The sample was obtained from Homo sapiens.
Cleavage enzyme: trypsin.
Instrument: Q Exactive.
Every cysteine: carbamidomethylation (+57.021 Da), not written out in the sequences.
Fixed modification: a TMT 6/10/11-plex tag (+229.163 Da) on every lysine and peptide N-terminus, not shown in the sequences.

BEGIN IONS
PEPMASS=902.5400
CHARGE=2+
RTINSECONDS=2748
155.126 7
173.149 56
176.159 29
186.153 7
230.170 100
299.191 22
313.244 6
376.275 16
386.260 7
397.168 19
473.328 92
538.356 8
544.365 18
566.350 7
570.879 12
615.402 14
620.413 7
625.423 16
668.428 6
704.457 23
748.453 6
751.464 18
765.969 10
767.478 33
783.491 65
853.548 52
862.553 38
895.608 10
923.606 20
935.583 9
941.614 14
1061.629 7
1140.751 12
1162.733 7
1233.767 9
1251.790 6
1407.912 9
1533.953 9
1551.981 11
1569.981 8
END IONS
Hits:
#1 S[+79.9663]PAVKPAAAPK, 99%
Elemental formula: C71[13C]12H142N16[15N]3O22P | Calculated mass: 1803.0628 Da | Error: +1.5 ppm | Share of listed intensity explained: 60% | Cleavages seen: 8 of 10 | Protein: Nucleolar and coiled-body phosphoprotein 1 (NOLC1, Q14978) | Taxon: Homo sapiens | Neutral mass: 1803.065 Da
Explained peaks:
| m/z | ion |
|---|---|
| 230.170 | tag ion |
| 376.275 | y1 |
| 397.168 | b1 |
| 473.328 | y2 |
| 544.365 | y3 |
| 566.350 | b4-H3PO4 |
| 570.879 | y7++ |
| 615.402 | y4 |
| 620.413 | y8++ |
| 625.423 | int(PAVK) |
| 704.457 | y10++ |
| 783.491 | y6 |
| 853.548 | prec-H3PO4++ |
| 923.606 | b5-H3PO4 |
| 1140.751 | y7 |
| 1162.733 | b8-H3PO4 |
| 1233.767 | b9-H3PO4 |
| 1407.912 | y10 |